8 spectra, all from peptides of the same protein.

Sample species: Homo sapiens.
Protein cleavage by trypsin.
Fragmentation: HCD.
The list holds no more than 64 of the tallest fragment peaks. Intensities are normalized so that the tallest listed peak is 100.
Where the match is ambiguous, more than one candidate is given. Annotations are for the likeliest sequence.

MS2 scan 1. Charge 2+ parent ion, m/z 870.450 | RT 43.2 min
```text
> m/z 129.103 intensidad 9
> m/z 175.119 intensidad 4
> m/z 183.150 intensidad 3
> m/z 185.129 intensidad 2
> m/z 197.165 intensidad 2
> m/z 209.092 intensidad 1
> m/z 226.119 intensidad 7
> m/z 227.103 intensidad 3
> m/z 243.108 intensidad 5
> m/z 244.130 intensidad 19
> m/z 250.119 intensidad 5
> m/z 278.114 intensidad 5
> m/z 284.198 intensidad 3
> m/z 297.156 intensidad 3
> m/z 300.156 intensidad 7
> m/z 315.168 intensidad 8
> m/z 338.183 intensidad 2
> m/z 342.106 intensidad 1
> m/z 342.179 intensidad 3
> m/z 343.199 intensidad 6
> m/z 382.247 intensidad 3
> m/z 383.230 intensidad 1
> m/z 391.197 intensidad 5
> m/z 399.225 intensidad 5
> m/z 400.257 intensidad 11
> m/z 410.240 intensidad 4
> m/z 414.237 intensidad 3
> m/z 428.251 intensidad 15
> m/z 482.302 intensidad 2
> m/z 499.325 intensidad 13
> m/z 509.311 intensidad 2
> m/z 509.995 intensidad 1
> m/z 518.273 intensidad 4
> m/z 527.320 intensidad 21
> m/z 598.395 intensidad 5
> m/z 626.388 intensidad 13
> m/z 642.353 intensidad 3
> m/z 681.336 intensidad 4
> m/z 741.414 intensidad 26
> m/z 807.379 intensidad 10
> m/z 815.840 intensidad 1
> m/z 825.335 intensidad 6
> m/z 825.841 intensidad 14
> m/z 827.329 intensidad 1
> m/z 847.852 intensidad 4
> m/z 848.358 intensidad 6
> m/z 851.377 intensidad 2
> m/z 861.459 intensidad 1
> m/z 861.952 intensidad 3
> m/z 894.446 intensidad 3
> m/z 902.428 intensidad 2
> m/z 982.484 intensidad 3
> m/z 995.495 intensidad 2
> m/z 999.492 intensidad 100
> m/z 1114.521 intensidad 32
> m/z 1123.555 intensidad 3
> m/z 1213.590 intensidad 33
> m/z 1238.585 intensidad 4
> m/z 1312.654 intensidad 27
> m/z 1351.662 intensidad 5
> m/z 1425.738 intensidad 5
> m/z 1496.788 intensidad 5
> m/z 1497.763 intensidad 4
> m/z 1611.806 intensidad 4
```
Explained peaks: y8 (999.49), y10 (1213.59), y9 (1114.52), y11 (1312.65), b7 (741.41), b5 (527.32), b2 (244.13), b4 (428.25), a5 (499.33), b6 (626.39), a4 (400.26), b3 (315.17), internal-DAI (300.16), b2-H2O (226.12), y12 (1425.74), internal-NLY (391.20), internal-DAIV (399.23), a6 (598.40), y13 (1496.79), y14 (1611.81), y1 (175.12), b4-H2O (410.24), b3-H2O (297.16), internal-AIV (284.20), b2-NH3 (227.10), b5-H2O (509.31), y2 (338.18), internal-AI (185.13)
Call: KDAIVVDPSSNLYYR
Probability: 0.90

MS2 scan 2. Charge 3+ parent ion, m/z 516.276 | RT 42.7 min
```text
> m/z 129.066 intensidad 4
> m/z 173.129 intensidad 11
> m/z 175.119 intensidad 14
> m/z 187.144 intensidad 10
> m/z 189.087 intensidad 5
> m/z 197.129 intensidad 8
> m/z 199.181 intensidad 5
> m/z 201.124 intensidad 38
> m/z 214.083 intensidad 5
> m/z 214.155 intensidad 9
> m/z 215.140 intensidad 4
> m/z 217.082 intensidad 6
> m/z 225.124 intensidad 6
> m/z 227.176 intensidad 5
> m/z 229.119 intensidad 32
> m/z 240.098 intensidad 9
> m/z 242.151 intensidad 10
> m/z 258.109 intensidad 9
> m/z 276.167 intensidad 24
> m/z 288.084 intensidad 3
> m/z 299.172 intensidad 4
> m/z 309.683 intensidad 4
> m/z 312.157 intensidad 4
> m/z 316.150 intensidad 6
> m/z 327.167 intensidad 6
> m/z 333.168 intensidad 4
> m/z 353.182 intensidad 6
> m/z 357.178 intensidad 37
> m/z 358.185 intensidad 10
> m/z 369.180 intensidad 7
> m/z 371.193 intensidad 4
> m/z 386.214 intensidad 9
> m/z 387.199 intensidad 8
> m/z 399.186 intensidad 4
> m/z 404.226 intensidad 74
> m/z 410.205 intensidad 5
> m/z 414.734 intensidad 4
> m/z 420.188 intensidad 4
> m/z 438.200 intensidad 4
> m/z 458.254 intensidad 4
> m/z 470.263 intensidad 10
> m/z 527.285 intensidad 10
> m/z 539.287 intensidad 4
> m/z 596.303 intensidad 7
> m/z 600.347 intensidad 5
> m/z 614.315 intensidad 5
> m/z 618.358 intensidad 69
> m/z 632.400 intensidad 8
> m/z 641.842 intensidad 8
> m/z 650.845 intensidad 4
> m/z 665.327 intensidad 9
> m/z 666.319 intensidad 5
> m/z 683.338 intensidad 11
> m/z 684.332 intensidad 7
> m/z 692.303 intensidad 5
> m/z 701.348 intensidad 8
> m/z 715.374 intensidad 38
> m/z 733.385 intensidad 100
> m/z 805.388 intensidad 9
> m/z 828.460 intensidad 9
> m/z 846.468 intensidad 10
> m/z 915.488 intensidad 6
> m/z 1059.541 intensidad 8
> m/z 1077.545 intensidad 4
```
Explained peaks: y6 (733.39), y3 (404.23), y5 (618.36), a2 (201.12), y6-H2O (715.37), b3 (357.18), b2 (229.12), y2 (276.17), y1 (175.12), b7-H2O (683.34), y7 (846.47), b4 (470.26), internal-QL (242.15), internal-TL-CO (187.14), b5 (527.29), y7-H2O (828.46), internal-EQ (258.11), y3-H2O (386.21), internal-QL-CO (214.16), internal-EQ-H2O (240.10), y3-NH3 (387.20), b7 (701.35), y10-H2O (1059.54), internal-TL-H2O (197.13), b6-H2O (596.30), y8-H2O (915.49), internal-DT (217.08), internal-SLD (316.15), internal-EQL-H2O (353.18), b6 (614.32), y5-H2O (600.35), internal-DT-CO (189.09), y7-H2O^2 (414.73), internal-TL (215.14), internal-QLG (299.17), y8-H2O^2 (458.25), internal-EQL (371.19), y12-H2O^2 (650.85), y5^2 (309.68), y10^2 (539.29)
Call: VEQLGSSLDTLQTR
Probability: 0.99

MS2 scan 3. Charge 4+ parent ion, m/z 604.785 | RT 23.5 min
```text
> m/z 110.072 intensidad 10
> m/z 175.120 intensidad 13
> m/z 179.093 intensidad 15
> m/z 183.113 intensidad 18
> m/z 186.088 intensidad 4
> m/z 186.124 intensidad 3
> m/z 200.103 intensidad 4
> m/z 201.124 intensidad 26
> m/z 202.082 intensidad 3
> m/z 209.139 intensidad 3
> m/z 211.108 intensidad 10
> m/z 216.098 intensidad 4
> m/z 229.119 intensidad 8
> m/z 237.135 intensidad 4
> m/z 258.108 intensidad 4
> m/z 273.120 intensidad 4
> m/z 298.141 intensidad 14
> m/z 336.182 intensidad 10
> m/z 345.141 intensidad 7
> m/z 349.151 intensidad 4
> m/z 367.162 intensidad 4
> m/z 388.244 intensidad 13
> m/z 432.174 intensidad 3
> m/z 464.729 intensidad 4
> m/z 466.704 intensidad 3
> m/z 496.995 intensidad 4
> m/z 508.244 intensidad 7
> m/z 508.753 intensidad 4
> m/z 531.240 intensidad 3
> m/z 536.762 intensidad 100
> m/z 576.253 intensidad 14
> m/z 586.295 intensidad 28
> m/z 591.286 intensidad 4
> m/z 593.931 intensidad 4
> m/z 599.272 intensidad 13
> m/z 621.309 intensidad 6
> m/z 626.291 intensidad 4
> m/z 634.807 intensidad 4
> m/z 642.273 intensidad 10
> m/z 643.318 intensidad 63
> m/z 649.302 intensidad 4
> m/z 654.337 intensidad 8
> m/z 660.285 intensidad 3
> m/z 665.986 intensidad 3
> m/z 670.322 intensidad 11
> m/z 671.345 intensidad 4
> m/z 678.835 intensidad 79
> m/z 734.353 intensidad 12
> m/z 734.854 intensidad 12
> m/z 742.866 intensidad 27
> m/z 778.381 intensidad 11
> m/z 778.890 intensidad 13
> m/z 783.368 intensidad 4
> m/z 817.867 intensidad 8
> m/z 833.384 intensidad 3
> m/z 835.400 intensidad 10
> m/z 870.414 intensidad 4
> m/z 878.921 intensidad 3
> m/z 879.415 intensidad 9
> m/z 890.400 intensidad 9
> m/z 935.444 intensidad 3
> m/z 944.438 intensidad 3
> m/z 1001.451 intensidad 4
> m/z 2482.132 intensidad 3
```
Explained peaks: y10^2 (536.76), y13^2 (678.84), y12^2 (643.32), y11^2 (586.30), y14^2 (742.87), a2 (201.12), b3-H2O (298.14), y1 (175.12), y3 (388.24), y14-NH3^2 (734.35), y14-NH3^2 13C (734.85), y13-NH3^2 (670.32), y15^2 (778.38), y6^2 (336.18), b2-H2O (211.11), b6-H2O (642.27), y16^2 (835.40), y6-NH3 (654.34), b2 (229.12), y9^2 (508.24), internal-SQE (345.14), y17-NH3^2 (870.41), internal-SNA (273.12), y12-NH3^2 (634.81), internal-AQ (200.10), internal-QE (258.11), internal-NA (186.09), internal-SQ (216.10), y7-NH3 (783.37), y8^2 (464.73), internal-SSQE (432.17), b5 (531.24), internal-SN (202.08), y17^2 (878.92), b6 (660.29)
Call: EVSSQESNAQANVGSQEPADRGR
Probability: 0.99

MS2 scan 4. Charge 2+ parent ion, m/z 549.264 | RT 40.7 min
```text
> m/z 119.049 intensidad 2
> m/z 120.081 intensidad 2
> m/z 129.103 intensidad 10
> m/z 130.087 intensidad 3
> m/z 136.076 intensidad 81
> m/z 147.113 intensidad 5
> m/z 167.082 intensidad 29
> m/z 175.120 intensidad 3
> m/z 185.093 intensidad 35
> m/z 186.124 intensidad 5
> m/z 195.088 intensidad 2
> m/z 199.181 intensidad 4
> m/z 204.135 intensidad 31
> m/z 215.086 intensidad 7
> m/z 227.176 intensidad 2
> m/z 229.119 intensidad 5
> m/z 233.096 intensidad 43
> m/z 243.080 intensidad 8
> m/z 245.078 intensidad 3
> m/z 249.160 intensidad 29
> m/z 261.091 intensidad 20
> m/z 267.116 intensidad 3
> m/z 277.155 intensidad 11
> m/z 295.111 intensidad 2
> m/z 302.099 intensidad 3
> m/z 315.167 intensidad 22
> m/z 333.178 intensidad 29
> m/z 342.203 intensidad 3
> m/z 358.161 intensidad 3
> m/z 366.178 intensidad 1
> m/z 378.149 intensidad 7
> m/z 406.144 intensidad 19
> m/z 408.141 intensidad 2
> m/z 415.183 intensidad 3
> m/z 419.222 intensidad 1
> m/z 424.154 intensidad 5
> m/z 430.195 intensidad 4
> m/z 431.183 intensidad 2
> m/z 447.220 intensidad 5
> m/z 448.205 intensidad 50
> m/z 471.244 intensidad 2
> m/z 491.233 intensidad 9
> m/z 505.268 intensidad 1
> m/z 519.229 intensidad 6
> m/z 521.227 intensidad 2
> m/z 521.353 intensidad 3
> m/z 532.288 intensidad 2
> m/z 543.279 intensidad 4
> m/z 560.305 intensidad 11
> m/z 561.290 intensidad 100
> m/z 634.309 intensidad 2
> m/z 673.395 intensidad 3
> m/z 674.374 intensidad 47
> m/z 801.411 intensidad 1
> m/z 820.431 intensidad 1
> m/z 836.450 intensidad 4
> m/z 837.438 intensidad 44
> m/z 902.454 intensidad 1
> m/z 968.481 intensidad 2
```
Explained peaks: y5 (561.29), Y immonium (136.08), y4 (448.21), y6 (674.37), y7 (837.44), a2 (233.10), y2 (204.14), y3 (333.18), internal-YI-CO (249.16), y3-H2O (315.17), b2 (261.09), b3-H2O (406.14), internal-YI (277.16), y1-H2O (129.10), b2-H2O (243.08), b4-H2O (519.23), b3 (424.15), y1 (147.11), internal-IN[+0.9840] (229.12), y2-H2O (186.12), y5-H2O (543.28), internal-II-CO (199.18), y4-H2O (430.20), y1-NH3 (130.09), internal-MY-CO (267.12), internal-IIN[+0.9840] (342.20), internal-IN[+0.9840]E (358.16), internal-N[+0.9840]E (245.08), internal-IN[+0.9840]EG (415.18), internal-N[+0.9840]EG (302.10), y4-NH3 (431.18), internal-II (227.18), internal-MY (295.11), internal-IIN[+0.9840]E (471.24), y8 (968.48), internal-YIIN[+0.9840] (505.27), y7^2 (419.22)
Call: EMYIIN[+0.9840]EGK
Probability: 0.99

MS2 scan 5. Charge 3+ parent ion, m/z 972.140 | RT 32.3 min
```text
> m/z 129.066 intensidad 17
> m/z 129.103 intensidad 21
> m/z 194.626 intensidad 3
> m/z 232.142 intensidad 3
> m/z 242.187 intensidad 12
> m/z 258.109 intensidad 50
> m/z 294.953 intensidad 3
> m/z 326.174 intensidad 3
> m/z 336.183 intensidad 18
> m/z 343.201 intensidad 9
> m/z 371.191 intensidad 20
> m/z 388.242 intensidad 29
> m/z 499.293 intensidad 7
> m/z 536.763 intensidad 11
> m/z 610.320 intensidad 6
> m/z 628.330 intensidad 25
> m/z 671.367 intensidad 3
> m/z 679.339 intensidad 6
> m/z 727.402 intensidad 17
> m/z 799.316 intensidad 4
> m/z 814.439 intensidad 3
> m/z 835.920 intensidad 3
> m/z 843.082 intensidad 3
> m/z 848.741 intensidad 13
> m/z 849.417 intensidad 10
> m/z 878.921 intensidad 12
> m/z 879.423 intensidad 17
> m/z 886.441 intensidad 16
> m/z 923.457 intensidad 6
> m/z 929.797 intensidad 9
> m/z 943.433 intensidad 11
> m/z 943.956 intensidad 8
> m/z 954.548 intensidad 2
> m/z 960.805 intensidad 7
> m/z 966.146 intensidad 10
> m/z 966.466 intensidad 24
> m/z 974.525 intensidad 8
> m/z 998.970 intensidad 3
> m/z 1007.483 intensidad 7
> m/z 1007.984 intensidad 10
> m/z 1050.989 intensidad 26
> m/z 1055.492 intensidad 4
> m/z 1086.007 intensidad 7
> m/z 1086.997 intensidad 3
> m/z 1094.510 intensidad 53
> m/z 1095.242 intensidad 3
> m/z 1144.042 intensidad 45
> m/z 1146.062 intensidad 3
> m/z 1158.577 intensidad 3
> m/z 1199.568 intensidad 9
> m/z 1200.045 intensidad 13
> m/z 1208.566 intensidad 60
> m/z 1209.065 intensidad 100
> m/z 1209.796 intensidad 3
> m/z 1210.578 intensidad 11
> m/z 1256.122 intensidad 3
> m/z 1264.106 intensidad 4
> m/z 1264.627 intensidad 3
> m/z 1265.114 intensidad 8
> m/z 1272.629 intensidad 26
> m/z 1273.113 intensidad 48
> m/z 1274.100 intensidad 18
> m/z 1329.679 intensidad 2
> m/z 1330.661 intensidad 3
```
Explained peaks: y23^2 13C (1209.07), y23^2 (1208.57), y21^2 (1094.51), b3 (258.11), y22^2 (1144.04), y3 (388.24), y20^2 (1050.99), y24^2 (1272.63), b6 (628.33), parent-NH3^3 (966.47), b4 (371.19), y6^2 (336.18), b2 (129.07), y17^2 13C (879.42), b7 (727.40), y25^3 (886.44), y23-NH3^2 (1200.05), y17^2 (878.92), internal-LK (242.19), y18^2 (943.43), y10^2 (536.76), y19^2 13C (1007.98), parent-H2O^3 (966.15), a4 (343.20), y23-H2O^2 (1199.57), y21-NH3^2 (1086.01), y19^2 (1007.48), b5 (499.29), b6-H2O (610.32), y10-NH3 (1055.49), b25^2 (1264.11), y2 (232.14), y3^2 (194.63), b11 (1158.58), y6 (671.37), b8 (814.44), y19-NH3^2 (998.97)
Call: GAELKEVSSQESNAQANVGSQEPADRGR
Probability: 0.99

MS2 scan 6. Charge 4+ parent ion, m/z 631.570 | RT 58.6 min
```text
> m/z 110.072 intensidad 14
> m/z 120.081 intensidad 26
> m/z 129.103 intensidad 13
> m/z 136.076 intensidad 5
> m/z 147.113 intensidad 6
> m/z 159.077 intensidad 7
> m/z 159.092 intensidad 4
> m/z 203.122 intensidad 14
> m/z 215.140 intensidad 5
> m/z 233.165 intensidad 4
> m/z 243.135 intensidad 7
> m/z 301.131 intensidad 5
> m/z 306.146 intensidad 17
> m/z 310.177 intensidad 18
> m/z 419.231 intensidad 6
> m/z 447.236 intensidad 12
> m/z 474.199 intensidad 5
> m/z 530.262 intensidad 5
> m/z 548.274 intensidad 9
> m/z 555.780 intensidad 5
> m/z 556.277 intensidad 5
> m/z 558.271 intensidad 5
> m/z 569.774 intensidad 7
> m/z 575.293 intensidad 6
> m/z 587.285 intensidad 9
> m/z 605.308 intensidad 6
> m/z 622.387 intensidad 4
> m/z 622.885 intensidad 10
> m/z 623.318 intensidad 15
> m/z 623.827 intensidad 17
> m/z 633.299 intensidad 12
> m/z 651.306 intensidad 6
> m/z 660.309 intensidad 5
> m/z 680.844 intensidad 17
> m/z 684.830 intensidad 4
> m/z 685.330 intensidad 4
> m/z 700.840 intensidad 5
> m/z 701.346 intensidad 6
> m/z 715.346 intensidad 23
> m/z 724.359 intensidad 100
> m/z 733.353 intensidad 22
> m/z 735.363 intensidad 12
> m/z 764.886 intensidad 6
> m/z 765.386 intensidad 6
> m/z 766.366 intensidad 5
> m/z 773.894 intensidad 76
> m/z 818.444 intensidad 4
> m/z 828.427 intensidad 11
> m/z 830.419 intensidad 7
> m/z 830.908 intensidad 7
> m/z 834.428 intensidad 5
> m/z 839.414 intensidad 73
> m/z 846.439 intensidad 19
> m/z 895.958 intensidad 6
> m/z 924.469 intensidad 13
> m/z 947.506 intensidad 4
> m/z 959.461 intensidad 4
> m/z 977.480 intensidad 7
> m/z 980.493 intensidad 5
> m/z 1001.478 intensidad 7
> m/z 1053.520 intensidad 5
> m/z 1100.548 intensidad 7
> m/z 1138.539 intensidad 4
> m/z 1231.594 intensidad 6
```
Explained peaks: y11^2 (724.36), y12^2 (773.89), y13^2 (839.41), F immonium (120.08), b7-H2O (715.35), b7 (733.35), b8 (846.44), y2 (310.18), b3 (306.15), y10^2 (680.84), H immonium (110.07), y1-H2O (129.10), y15^2 (924.47), y3 (447.24), b8-H2O (828.43), b5 (548.27), internal-LE (243.14), b2 (159.08), y18-H2O^2 (1100.55), b9 (977.48), y13-NH3^2 (830.91), y12-NH3^2 (765.39), y12-H2O^2 (764.89), y4 (575.29), b4 (419.23), y1 (147.11), y14^2 (895.96), internal-HY (301.13), Y immonium (136.08), internal-LE-CO (215.14), b5-H2O (530.26), y4-NH3 (558.27), W immonium (159.09), b9-H2O (959.46), a8 (818.44)
Call: TGFLEQGLMVSDTNRLWQHYK
Probability: 0.99

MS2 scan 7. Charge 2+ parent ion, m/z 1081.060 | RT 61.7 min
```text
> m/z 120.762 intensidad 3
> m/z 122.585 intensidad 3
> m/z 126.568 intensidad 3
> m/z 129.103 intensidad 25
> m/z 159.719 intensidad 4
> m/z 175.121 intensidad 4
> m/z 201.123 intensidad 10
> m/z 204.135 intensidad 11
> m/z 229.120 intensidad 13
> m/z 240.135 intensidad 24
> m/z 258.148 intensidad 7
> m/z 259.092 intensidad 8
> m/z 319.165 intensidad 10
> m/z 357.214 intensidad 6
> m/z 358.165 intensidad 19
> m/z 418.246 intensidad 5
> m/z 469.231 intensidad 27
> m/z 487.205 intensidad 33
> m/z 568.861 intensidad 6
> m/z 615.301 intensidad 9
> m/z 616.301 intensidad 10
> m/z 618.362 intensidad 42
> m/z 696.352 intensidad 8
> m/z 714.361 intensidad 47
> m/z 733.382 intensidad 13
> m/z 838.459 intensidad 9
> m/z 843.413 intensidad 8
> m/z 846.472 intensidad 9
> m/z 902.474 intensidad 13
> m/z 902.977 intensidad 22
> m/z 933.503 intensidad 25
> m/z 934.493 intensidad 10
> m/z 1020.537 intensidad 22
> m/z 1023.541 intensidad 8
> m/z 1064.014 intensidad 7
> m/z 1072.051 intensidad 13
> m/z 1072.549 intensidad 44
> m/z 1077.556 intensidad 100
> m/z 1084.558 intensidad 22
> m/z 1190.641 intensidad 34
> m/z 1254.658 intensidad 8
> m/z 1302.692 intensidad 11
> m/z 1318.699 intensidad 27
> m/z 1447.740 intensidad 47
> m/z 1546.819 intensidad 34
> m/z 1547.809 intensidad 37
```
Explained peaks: y10 (1077.56), y13 (1447.74), b6 (714.36), parent-NH3^2 (1072.55), y5 (618.36), y14 13C (1547.81), y11 (1190.64), y14 (1546.82), b4 (487.21), y12 (1318.70), y8 (933.50), internal-EK-H2O (240.14), b9 (1084.56), y9 (1020.54), y16^2 13C (902.98), b3 (358.17), parent-H2O^2 (1072.05), b2 (229.12), y6 (733.38), y16^2 (902.47), a2 (201.12), y7 (846.47), b5 (615.30), y18^2 (1023.54), b6-H2O (696.35), internal-EE (259.09), b7 (843.41), internal-EK (258.15), internal-EKV (357.21), y1 (175.12)
Call: DLEEKVEQLGSSLDTLQTR
Probability: 0.99

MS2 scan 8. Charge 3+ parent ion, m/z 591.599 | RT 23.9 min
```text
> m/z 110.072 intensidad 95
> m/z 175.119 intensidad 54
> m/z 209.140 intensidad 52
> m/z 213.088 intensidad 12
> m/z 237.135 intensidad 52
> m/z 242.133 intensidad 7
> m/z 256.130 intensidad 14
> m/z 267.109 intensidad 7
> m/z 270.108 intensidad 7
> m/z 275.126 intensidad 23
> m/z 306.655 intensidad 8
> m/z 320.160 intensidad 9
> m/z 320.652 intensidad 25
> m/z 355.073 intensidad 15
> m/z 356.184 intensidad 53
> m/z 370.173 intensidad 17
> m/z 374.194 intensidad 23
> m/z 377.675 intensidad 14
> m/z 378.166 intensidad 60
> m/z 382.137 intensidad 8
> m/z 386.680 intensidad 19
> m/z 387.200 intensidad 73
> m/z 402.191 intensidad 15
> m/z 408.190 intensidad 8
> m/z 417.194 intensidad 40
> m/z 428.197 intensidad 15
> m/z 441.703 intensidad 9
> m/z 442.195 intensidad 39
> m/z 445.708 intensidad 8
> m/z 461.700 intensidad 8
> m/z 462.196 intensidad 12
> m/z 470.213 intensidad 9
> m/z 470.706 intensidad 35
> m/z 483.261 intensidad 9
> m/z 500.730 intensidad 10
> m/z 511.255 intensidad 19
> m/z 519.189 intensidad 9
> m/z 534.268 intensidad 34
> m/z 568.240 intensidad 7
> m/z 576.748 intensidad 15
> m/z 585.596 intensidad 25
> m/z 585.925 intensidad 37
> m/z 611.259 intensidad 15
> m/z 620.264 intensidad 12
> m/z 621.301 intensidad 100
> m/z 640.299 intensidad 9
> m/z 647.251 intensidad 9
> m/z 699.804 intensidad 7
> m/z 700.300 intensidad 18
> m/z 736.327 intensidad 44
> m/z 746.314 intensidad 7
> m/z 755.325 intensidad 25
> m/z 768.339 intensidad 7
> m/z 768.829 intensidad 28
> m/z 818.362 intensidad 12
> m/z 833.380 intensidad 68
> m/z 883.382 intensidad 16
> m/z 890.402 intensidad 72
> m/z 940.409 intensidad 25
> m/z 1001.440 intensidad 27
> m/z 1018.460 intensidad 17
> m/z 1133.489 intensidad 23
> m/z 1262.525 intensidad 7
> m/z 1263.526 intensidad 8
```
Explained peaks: y5 (621.30), H immonium (110.07), y3 (387.20), y8 (890.40), y7 (833.38), b6^2 (378.17), y1 (175.12), b3-H2O (356.18), b2 (237.14), a2 (209.14), y6 (736.33), y7^2 (417.19), b7^2 (442.20), parent-NH3^3 (585.93), b8^2 (470.71), y4 (534.27), y13^2 (768.83), y9-NH3 (1001.44), b5^2 (320.65), parent-H2O^3 (585.60), b8 (940.41), b6 (755.33), b3 (374.19), internal-HH (275.13), y10 (1133.49), b4 (511.26), y12^2 (700.30), y3-NH3 (370.17), y9 (1018.46), b7 (883.38), b10^2 (576.75), b11-H2O^2 (611.26), b4^2 (256.13), b8-NH3^2 (462.20), b11^2 (620.26), y14^2 (818.36), internal-PD (213.09), y9-H2O^2 (500.73), a4 (483.26), b5 (640.30), b8-H2O^2 (461.70), y7-H2O^2 (408.19), y8^2 (445.71), y11 13C (1263.53), internal-HQ[+0.9840]D (382.14), y11 (1262.53), internal-HQ[+0.9840] (267.11), internal-GPD (270.11)
Call: HVHHQ[+0.9840]DQGPDSFPDR
Probability: 0.99

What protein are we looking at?
Cyclic nucleotide-gated channel alpha-3 (CNGA3, Q16281).

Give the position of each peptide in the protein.
HVHHQDQGPDSFPDR (87-101), GAELKEVSSQESNAQANVGSQEPADRGR (104-131), EVSSQESNAQANVGSQEPADRGR (109-131), KDAIVVDPSSNLYYR (156-170), TGFLEQGLMVSDTNRLWQHYK (224-244), EMYIINEGK (518-526), DLEEKVEQLGSSLDTLQTR (625-643), VEQLGSSLDTLQTR (630-643).

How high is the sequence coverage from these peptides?
They cover 15% of the protein, 107 of its 694 residues.